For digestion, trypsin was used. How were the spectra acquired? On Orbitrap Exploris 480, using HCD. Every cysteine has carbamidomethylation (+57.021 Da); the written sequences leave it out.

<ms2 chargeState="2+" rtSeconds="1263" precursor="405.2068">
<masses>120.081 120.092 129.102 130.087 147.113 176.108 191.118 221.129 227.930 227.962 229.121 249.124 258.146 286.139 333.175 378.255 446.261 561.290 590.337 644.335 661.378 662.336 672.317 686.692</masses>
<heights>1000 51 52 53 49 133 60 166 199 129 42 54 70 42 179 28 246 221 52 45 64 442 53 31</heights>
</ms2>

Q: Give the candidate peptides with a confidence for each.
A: FTDLGEK [very high]

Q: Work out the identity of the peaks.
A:
120.081 immonium F
129.102 y1-H2O
130.087 y1-NH3
147.113 y1
221.129 a2
249.124 b2
258.146 y2-H2O
286.139 internal-DLG
333.175 y3
446.261 y4
561.290 y5
662.336 y6